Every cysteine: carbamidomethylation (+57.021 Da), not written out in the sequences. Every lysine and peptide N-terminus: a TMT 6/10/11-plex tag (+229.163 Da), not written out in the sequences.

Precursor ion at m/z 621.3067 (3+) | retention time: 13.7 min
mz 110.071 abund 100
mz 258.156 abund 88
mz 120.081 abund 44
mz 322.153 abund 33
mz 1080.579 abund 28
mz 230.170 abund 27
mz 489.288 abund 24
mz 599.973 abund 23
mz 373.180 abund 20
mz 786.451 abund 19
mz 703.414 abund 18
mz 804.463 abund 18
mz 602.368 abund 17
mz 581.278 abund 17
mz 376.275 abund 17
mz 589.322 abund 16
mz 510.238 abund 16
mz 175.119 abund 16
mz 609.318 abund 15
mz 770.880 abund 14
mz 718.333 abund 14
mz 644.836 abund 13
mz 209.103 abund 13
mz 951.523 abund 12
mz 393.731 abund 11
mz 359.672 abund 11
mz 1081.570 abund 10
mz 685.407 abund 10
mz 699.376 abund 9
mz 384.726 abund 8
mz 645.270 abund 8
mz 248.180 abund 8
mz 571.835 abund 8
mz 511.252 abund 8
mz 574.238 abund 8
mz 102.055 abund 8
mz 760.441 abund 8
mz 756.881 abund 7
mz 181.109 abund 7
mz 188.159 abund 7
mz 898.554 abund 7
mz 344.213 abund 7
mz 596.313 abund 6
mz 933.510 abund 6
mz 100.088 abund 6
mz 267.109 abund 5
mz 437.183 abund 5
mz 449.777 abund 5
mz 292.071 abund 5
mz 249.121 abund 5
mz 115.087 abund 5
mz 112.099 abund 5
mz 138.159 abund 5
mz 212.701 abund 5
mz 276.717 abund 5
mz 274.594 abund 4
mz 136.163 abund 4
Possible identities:
1) TGTITTFEHAHN(deam)M(ox)R (0.99)
Mods: deamidation on N12 and oxidation on M13
Molecular formula: C76[13C]4H125N22[15N]O26S
Calculated monoisotopic mass: 1860.8991 Da
Explained intensity: 77%
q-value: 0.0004
Neutral mass: 1860.898 Da
Marked peaks:
  110.071 immonium H
  258.156 y2-CH4SO
  120.081 immonium F
  322.153 y2
  1080.579 b8
  230.170 whole tag
  489.288 b3
  599.973 precursor-CH4SO(3+)
  373.180 y3-CH4SO
  786.451 b6-H2O
  703.414 b5
  804.463 b6
  602.368 b4
  581.278 y5-CH4SO
  510.238 y4-CH4SO
  175.119 y1
  609.318 b9(2+)
  770.880 b12(2+)
  718.333 y6-CH4SO
  644.836 b10(2+)
  209.103 internal HA
  951.523 b7
  685.407 b5-H2O
  645.270 y5
  574.238 y4
  102.055 immonium E
  181.109 internal HA-CO
  933.510 b7-H2O
  267.109 internal EH
  437.183 y3
  249.121 internal TF

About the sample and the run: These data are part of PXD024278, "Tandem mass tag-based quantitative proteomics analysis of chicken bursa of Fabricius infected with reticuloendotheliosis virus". The sample comes from Gallus gallus. Experimental condition: strain: specific-pathogen-free chicken; material: bursa of Fabricius; fraction: 8. The sample was digested using trypsin. The spectra come from Q Exactive Plus, and fragmentation was by HCD.